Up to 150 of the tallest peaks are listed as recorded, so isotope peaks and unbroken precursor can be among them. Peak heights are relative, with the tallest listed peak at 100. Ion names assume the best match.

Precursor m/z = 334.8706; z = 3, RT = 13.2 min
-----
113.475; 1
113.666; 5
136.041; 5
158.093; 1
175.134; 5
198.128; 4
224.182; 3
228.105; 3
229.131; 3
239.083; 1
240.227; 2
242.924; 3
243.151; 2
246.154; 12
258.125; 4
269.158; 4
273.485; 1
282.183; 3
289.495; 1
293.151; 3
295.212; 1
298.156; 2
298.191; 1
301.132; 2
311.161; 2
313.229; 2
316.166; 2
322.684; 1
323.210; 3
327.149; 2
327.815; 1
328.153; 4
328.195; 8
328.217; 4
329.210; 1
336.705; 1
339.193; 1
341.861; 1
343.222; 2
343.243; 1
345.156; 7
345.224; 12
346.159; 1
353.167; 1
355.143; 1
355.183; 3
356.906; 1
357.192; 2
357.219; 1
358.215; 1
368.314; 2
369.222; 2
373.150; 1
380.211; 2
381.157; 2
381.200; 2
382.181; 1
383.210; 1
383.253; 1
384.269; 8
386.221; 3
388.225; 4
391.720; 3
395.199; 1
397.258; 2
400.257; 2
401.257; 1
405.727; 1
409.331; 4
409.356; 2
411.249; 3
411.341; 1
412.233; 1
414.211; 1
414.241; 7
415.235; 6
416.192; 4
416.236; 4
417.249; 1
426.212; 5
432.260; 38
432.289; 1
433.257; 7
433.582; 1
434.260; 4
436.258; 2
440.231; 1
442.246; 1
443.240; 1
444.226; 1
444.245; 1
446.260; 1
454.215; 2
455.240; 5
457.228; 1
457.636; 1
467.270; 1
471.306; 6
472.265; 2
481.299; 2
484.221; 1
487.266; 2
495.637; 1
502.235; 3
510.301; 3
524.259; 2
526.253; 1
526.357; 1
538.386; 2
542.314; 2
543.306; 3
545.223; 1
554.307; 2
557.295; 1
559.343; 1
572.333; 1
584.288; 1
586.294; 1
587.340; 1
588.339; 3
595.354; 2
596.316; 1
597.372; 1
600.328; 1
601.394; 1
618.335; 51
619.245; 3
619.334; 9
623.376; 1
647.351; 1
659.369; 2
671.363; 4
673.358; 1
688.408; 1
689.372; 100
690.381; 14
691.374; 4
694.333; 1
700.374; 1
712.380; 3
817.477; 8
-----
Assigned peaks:
| m/z | ion |
|---|---|
| 158.09 | y(1)-NH3 |
| 229.13 | y(2)-NH3 |
| 246.15 | y(2) |
| 258.13 | internal-AW |
| 295.21 | b(3)-H2O |
| 313.23 | b(3) |
| 328.20 | y(3)-NH3 |
| 345.16 | internal-AWS |
| 345.22 | y(3) |
| 346.16 | internal-AWS isotope |
| 386.22 | internal-KAW |
| 405.73 | b(8)-NH3++ |
| 414.24 | b(8)++ |
| 415.24 | y(4)-NH3 |
| 432.26 | y(4) |
| 444.23 | internal-AWSV |
| 600.33 | y(5)-H2O |
| 618.34 | y(5) |
| 619.33 | y(5) isotope |
| 671.36 | y(6)-H2O |
| 689.37 | y(6) |
| 690.38 | y(6) isotope |
| 817.48 | y(7) |
Suggested sequence: ALKAWSVAR via the M+1 peak (prob. 0.90)
Modified residues: none
Chemical formula: C46H76N14O11
Theoretical neutral mass: 1000.5818 Da
Cleavages seen: 7 of 8
Neutral mass: 1001.590 Da (M+1 peak)
Residues whose order the peaks leave open: A1-L2

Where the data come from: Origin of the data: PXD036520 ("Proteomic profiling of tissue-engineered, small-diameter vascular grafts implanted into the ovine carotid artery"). The analysed material came from Ovis aries. The protease here was trypsin. Measurements were performed with timsTOF Pro as the instrument.